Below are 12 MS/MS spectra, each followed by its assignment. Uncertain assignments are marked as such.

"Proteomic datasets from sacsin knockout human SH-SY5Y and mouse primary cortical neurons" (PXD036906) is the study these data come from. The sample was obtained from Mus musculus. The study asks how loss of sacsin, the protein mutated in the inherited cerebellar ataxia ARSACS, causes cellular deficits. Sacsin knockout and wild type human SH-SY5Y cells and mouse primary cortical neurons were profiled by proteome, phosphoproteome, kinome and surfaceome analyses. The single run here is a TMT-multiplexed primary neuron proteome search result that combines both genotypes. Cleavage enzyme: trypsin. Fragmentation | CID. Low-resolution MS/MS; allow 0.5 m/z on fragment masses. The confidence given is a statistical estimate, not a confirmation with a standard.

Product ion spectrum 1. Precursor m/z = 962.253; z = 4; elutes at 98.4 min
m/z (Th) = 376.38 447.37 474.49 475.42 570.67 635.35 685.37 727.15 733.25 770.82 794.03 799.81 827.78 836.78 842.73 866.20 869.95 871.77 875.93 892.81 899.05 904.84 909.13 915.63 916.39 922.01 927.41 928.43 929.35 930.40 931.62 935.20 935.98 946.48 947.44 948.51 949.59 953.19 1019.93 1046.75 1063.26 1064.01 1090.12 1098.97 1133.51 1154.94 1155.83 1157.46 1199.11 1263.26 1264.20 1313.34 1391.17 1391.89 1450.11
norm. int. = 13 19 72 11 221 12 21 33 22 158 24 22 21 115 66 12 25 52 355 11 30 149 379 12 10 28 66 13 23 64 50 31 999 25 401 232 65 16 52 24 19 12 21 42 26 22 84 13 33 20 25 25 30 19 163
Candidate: (+229.16)-VSGPDPK(+229.16)PGSNC(+57.02)SPAQSALSEVSSVPTNGMAK(+229.16) isolated at M+2 [0.90]; or (+229.16)-VSGPDPK(+229.16)PGSN(+0.98)C(+57.02)SPAQSALSEVSSVPTNGMAK(+229.16) isolated at M+1 [0.05]
Deamidation and a 13C precursor both add about 1 Da.
Precursor neutral mass: 3844.983 Da (M+2 peak)
Order not shown by the fragments: V1-D5, P6-K7, P8-E21, V22-S23, P26-K32
Fragment ions (best match): 474.49 -> y7 2+ | 570.67 -> b7 2+ | 685.37 -> b5 | 930.40 -> y7-NH3 | 947.44 -> y7 | 948.51 -> y7 isotope | 1046.75 -> y8 | 1133.51 -> y9 | 1263.26 -> b21 2+

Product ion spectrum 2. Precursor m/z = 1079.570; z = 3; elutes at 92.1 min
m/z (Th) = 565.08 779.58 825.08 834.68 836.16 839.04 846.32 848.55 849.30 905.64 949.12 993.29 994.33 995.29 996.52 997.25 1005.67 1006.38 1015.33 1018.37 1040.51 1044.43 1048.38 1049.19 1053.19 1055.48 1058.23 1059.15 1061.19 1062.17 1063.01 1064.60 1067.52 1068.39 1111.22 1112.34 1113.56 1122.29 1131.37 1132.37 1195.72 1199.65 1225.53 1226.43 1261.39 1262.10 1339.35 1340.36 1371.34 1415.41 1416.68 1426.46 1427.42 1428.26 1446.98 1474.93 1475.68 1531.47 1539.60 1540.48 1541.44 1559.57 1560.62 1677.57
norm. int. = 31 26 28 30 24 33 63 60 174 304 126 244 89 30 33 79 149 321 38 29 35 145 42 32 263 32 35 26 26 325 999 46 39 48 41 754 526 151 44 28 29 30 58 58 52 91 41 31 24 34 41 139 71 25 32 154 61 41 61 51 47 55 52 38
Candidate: (+229.16)-NFQNIFPPSATLHLSNIPPSVAEEDLR isolated at M+1 [0.90]
Precursor neutral mass: 3235.688 Da (M+1 peak)
Order not shown by the fragments: N1-I5, P7-L12, P19-D25, L26-R27
Fragment ions: 846.32 -> b5 | 849.30 -> b13 2+ | 905.64 -> b14 2+ | 949.12 -> b15 2+ | 993.29 -> b6 | 994.33 -> b6 isotope | 1006.38 -> b16 2+ | 1015.33 -> y9 | 1063.01 -> b17 2+ | 1112.34 -> y10 | 1122.29 -> y21 2+ | 1225.53 -> y11 | 1426.46 -> y13 | 1427.42 -> y13 isotope | 1474.93 -> b25 2+ | 1539.60 -> y14 | 1540.48 -> y14 isotope | 1559.57 -> b12 | 1560.62 -> b12 isotope

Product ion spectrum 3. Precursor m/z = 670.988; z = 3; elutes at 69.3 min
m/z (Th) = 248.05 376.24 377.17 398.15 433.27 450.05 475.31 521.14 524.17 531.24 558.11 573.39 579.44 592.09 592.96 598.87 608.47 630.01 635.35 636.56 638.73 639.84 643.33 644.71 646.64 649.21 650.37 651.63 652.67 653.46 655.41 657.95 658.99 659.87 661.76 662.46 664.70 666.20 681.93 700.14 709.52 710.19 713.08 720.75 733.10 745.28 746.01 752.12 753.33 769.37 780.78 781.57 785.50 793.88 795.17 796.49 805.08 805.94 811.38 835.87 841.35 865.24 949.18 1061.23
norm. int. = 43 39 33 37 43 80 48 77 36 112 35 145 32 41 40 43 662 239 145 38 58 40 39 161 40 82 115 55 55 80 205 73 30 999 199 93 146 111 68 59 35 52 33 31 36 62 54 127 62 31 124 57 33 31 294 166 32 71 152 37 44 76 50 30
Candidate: (+229.16)-EYC(+57.02)LPGPVLC(+57.02)AAC(+57.02)DR isolated at M+1 [0.99]
Precursor neutral mass: 2009.942 Da (M+1 peak)
Order not shown by the fragments: E1-L4, P5-G6, P7-V8, C13-R15
Fragment ions: 433.27 -> y7 2+ | 450.05 -> y3 | 521.14 -> y4 | 531.24 -> y9 2+ | 573.39 -> b8 2+ | 592.09 -> y5 | 608.47 -> y11 2+ | 630.01 -> b9 2+ | 752.12 -> y6 | 780.78 -> b12 2+ | 795.17 -> b4 | 865.24 -> y7

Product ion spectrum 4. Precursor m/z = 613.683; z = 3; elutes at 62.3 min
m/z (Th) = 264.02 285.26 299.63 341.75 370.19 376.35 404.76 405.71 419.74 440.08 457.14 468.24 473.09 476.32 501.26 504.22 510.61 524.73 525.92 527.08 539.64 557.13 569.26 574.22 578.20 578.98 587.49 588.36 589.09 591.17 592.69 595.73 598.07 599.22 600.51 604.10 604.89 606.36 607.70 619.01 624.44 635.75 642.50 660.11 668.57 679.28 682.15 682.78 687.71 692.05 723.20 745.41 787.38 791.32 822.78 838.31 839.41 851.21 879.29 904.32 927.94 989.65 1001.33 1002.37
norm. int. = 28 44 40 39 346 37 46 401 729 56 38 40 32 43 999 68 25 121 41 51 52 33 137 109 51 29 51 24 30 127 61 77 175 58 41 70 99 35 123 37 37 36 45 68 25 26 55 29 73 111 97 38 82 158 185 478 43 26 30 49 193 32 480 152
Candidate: (+229.16)-MAHLGVPIVTDSTLR [0.99]
Precursor neutral mass: 1838.027 Da
Order not shown by the fragments: M1-H3, L4-G5, D11-R15
Fragment ions: 370.19 -> b5 2+ | 419.74 -> b6 2+ | 468.24 -> b7 2+ | 501.26 -> y9 2+ | 524.73 -> b8 2+ | 569.26 -> b3 | 574.22 -> b9 2+ or y5-NH3 | 591.17 -> y5 | 607.70 -> precursor-H2O 3+ | 635.75 -> y12 2+ | 692.05 -> y6 | 791.32 -> y7 | 838.31 -> b6 | 839.41 -> b6 isotope | 904.32 -> y8 | 1001.33 -> y9 | 1002.37 -> y9 isotope

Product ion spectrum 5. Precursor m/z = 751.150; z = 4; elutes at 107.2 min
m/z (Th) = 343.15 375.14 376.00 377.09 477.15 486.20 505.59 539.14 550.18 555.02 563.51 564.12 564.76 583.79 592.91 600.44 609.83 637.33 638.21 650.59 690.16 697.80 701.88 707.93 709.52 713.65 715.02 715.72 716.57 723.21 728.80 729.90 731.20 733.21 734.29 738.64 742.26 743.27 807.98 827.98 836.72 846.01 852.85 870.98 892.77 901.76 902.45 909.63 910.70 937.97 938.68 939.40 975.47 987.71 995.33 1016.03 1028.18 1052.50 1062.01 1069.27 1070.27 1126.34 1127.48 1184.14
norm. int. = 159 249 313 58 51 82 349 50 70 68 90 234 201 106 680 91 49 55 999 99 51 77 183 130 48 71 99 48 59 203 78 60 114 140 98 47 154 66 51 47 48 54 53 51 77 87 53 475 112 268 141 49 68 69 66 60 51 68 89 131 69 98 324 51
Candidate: (+229.16)-GYYEQTGVGPLPVVLFN(+0.98)GMPFEK(+229.16) [0.80]
Precursor neutral mass: 3000.571 Da
Fragment ions: 375.14 -> y4 2+ | 376.00 -> y1 | 377.09 -> y1 isotope | 486.20 -> b6 2+ | 505.59 -> y2 | 592.91 -> b9 2+ | 600.44 -> y8 2+ | 742.26 -> b4 | 743.27 -> b4 isotope | 901.76 -> b15 2+ | 909.63 -> y14 2+ | 937.97 -> y15 2+ | 975.47 -> b16 2+ | 987.71 -> y16 2+ | 1016.03 -> y17 2+ | 1052.50 -> y7 | 1062.01 -> b18 2+ | 1127.48 -> b8

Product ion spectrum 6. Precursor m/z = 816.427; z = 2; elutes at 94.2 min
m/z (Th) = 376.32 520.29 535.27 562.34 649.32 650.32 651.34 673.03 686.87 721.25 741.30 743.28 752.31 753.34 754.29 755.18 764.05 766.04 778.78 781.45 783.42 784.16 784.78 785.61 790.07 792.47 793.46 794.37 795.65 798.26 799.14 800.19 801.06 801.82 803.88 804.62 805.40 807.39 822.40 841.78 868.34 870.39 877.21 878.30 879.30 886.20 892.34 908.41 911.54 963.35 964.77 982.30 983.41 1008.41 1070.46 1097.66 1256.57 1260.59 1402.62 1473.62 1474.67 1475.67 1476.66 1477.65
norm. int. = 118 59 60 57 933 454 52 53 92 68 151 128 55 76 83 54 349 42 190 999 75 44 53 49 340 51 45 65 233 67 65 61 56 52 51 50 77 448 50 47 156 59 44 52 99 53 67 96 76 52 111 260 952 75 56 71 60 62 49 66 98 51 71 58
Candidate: (+229.16)-AAYDAFN(+0.98)SWK(+229.16) [0.99]
Precursor neutral mass: 1630.839 Da
Order not shown by the fragments: A1-A2
Fragment ions: 376.32 -> y1 | 535.27 -> b3 | 562.34 -> y2 | 649.32 -> y3 | 721.25 -> b5 | 764.05 -> y4 | 807.39 -> precursor-H2O 2+ | 868.34 -> b6 | 911.54 -> y5 | 982.30 -> y6 | 983.41 -> b7 | 1070.46 -> b8 | 1097.66 -> y7 | 1256.57 -> b9 | 1260.59 -> y8

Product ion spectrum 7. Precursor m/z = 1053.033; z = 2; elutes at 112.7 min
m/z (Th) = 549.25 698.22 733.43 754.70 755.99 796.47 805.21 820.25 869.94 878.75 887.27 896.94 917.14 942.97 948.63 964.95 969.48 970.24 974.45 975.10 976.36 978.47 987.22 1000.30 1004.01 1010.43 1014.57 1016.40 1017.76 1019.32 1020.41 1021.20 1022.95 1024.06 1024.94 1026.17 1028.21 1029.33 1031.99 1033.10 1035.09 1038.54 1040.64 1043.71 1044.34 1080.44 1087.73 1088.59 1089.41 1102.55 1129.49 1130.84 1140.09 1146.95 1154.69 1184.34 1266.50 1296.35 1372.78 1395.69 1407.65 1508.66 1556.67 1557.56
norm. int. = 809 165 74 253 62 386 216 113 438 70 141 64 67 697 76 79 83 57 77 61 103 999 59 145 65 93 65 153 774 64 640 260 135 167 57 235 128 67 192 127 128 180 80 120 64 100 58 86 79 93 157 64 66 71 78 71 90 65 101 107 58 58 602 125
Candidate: (+229.16)-GFDPSSPVLHELTFQAM [0.99]
Precursor neutral mass: 2104.051 Da
Order not shown by the fragments: G1-D3, P4-S5, P7-V8, T13-Q15
Fragment ions: 549.25 -> b3 | 698.22 -> b11 2+ | 733.43 -> b5 | 820.25 -> b6 | 942.97 -> b15 2+ | 976.36 -> y8 | 978.47 -> b16 2+ | 1016.40 -> b8 | 1043.71 -> precursor-H2O 2+ | 1129.49 -> b9 | 1266.50 -> b10 | 1372.78 -> y12 | 1395.69 -> b11 | 1508.66 -> b12 | 1556.67 -> y14 | 1557.56 -> y14 isotope

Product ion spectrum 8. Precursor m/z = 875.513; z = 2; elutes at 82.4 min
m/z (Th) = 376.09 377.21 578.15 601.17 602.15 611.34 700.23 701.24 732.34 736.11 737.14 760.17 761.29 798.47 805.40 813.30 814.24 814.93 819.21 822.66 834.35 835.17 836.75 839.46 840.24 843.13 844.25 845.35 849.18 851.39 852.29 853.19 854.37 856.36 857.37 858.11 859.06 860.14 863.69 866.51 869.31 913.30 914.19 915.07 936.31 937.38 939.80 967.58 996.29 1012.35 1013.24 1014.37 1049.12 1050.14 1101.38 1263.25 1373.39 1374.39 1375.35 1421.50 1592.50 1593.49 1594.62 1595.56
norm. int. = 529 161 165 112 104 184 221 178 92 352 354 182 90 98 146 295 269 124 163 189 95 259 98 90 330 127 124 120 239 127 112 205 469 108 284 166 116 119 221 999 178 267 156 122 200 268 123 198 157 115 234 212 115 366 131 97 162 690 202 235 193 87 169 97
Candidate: (+229.16)-VGTNVLTVSASDK(+229.16) isolated at M+1 [0.98]
Precursor neutral mass: 1749.011 Da (M+1 peak)
Order not shown by the fragments: V1-N4, S9-A10, S11-D12
Fragment ions: 376.09 -> y1 | 377.21 -> y1 isotope | 578.15 -> y3 | 601.17 -> b4 | 700.23 -> b5 | 736.11 -> y5 | 813.30 -> b6 | 835.17 -> y6 | 936.31 -> y7

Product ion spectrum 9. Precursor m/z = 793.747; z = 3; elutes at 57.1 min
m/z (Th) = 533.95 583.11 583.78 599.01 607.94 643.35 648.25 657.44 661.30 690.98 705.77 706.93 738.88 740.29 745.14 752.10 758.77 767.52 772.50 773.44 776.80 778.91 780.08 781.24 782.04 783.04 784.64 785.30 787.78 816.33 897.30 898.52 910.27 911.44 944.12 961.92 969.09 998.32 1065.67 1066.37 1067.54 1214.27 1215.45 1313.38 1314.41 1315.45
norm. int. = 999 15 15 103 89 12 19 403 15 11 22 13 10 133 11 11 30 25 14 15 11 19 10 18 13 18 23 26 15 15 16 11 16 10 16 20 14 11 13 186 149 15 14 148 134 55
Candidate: (+229.16)-SLYSAC(+57.02)SSEVPPGPVDQK(+229.16) [0.90]
Precursor neutral mass: 2378.219 Da
Order not shown by the fragments: S1-E9, P12-K18
Fragment ions: 533.95 -> y8 2+ | 599.01 -> b9-H2O 2+ | 607.94 -> b9 2+ | 657.44 -> b10 2+ | 705.77 -> b11 2+ | 1066.37 -> y8 | 1313.38 -> b10 | 1314.41 -> b10 isotope

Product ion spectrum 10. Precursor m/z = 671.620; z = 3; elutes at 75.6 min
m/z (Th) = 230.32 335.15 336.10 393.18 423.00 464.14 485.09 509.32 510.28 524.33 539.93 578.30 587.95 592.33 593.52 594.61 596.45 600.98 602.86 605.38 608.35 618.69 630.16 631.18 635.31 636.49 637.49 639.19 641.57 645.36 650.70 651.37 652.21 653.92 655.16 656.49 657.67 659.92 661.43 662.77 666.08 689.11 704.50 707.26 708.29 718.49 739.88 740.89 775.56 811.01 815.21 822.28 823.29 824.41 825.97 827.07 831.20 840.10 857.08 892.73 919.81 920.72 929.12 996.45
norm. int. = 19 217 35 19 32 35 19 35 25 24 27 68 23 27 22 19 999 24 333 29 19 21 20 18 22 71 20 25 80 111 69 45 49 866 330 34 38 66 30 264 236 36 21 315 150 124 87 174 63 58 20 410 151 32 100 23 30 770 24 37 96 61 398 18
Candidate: (+229.16)-YAQDDFSLDENEC(+57.02)R and a sodium ion in place of a proton (+21.982 Da), position not fixed by the fragments [0.90]
Precursor neutral mass: 2011.838 Da
Fragment ions: 335.15 -> y2 | 393.18 -> b1 | 578.30 -> y4 | 592.33 -> b3 | 596.45 -> y9 2+ | 653.92 -> y10 2+ or b9 2+ | 707.26 -> y5 or b4 | 718.49 -> b10 2+ | 811.01 -> y13 2+ | 822.28 -> b5 | 823.29 -> b5 isotope | 840.10 -> b12 2+ | 919.81 -> b13 2+

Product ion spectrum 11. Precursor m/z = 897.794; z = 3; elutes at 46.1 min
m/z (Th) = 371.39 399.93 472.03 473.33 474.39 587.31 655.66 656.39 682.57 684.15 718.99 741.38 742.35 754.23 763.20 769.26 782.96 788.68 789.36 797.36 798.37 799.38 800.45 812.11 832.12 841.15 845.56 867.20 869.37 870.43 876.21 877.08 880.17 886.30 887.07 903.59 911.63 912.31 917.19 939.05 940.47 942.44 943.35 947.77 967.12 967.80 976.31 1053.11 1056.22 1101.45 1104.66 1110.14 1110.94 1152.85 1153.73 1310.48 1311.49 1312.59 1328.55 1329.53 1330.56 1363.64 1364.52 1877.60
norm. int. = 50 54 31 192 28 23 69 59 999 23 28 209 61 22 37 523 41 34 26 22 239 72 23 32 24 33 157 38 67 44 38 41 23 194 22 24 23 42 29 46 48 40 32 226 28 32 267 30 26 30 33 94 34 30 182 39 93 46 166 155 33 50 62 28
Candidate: QEEPPPGPQRPDPPASAAAGPGNPK(+229.16) [0.99]
Precursor neutral mass: 2690.360 Da
Order not shown by the fragments: Q1-E3, P6-D12, P13-A15, S16-A17, P21-G22, P24-K25
Fragment ions: 473.33 -> y2 | 474.39 -> y2 isotope | 587.31 -> y3 | 682.57 -> y13 2+ | 741.38 -> y5 | 742.35 -> y5 isotope | 769.26 -> y22 3+ | 797.36 -> b15 2+ | 798.37 -> y6 | 799.38 -> y6 isotope | 869.37 -> y7 | 870.43 -> y7 isotope | 940.47 -> y8 | 942.44 -> b9-H2O | 947.77 -> b19 2+ | 976.31 -> b20 2+ | 1053.11 -> b22 2+ | 1056.22 -> y20 2+ | 1104.66 -> y21 2+ | 1110.14 -> b23 2+ | 1311.49 -> b12-NH3 | 1312.59 -> b12-NH3 isotope | 1328.55 -> b12 | 1329.53 -> b12 isotope | 1363.64 -> y13

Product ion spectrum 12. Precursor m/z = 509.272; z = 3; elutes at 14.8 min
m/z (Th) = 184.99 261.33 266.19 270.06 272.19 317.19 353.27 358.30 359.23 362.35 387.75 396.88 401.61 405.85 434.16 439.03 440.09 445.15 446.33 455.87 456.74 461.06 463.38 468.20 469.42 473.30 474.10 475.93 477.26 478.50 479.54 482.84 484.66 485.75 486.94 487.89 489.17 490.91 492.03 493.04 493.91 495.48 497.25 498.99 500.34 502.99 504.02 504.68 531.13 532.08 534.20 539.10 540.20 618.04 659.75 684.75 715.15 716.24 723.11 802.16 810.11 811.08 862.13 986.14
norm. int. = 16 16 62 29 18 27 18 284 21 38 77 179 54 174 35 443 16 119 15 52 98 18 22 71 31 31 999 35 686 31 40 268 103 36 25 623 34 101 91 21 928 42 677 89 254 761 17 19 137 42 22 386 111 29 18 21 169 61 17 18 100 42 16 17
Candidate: (+229.16)-HTAPSSPSPGTRT isolated at M+1 [0.99]
Precursor neutral mass: 1524.794 Da (M+1 peak)
Order not shown by the fragments: H1-T2, P4-S5, P7-S8, G10-T13
Fragment ions: 270.06 -> b3 2+ | 358.30 -> y7 2+ | 401.61 -> y8 2+ | 405.85 -> b6 2+ | 434.16 -> y4 | 445.15 -> y9 2+ or b7-H2O 2+ | 468.20 -> b2 | 484.66 -> y10-H2O 2+ | 493.91 -> y10 2+ | 502.99 -> precursor-H2O 3+ | 531.13 -> y5 | 532.08 -> y5 isotope | 539.10 -> b3 | 540.20 -> b3 isotope | 715.15 -> y7 | 716.24 -> y7 isotope | 810.11 -> b6 | 811.08 -> b6 isotope